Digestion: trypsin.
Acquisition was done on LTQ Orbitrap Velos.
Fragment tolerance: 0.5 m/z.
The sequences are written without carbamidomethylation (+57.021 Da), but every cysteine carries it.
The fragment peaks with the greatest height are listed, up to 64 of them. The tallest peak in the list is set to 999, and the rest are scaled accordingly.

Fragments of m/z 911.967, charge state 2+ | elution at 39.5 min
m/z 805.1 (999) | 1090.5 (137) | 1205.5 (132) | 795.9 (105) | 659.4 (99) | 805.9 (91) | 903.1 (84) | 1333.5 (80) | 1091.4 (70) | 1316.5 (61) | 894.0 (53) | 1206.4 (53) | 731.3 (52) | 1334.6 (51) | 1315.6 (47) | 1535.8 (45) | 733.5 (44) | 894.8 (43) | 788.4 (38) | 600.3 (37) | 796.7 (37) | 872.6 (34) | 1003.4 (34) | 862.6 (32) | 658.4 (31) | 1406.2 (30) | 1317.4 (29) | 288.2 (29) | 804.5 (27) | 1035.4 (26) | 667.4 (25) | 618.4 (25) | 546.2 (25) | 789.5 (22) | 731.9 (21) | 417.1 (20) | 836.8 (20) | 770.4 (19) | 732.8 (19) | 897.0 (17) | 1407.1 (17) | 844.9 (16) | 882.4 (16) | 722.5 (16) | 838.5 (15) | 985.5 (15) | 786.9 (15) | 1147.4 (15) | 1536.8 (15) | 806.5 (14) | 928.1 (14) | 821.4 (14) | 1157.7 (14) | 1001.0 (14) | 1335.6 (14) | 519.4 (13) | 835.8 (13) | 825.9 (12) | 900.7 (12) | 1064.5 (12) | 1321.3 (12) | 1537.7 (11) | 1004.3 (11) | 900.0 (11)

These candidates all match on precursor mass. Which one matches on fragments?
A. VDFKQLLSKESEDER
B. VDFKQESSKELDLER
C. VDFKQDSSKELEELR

C: VDFKQDSSKELEELR.

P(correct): 99%
What each peak is:
288.2,y2 +LR
417.1,y3 +E
546.2,y4 +E
659.4,y5 +L
788.4,y6 +E
1003.4,y8 +SK
1090.5,y9 +S
1205.5,y10 +D
1333.5,y11 +Q
667.4,y11(2+)
731.3,y12(2+) +K
805.1,y13(2+) +F
862.6,y14(2+) +D
618.4,b5
1035.4,b9
1535.8,b13
1315.6,y11-18
1316.5,y11-17
658.4,y11-18(2+)
795.9,y13-18(2+)
600.3,b5-18
903.1,parent-18(2+)
789.5,y6 iso1
1004.3,y8 iso1
1091.4,y9 iso1
1206.4,y10 iso1
1317.4,y11-17 iso1
1334.6,y11 iso1
1536.8,b13 iso1